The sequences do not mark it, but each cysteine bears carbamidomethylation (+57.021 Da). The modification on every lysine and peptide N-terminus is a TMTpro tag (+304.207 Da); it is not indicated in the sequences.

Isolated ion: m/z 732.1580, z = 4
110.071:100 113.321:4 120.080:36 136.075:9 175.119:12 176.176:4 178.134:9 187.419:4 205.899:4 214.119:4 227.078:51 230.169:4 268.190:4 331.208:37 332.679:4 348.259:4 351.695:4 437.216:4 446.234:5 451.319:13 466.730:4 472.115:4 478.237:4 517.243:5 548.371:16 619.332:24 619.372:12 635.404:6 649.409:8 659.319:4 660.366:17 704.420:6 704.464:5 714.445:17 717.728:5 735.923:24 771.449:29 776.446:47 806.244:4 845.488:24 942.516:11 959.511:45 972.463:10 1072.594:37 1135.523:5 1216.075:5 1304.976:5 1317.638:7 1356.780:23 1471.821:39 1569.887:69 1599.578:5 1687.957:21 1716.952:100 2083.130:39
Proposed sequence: ATLADVRPLDNVFHLDALTLDGVR (prob. 90%)
Modifications: only the fixed ones
Formula: C124[13C]7H214N34[15N]2O39
Theoretical neutral mass: 2924.6044 Da
Mass error: -0.5 ppm
Bond coverage: 10 of 23
Observed mass: 2924.603 Da
Order taken from the database: A1-D5, V6-D10, N11-V12, D16-L18, T19-L20, G22-V23
Identified fragments: {"y1": 175.119, "y3": 331.208, "y4": 446.234, "y6": 660.366, "y9": 959.511, "y10": 1072.594, "b5": 776.446, "b10": 1356.780, "b12": 1569.887, "b13": 1716.952, "a1": 348.259, "NV internal": 214.119, "HLDA internal": 437.216, "imm(H)": 110.071, "imm(F)": 120.080}

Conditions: The digesting enzyme was trypsin. Acquisition was done on Orbitrap Exploris 480. Note that fragments of known charge are reported as if singly charged.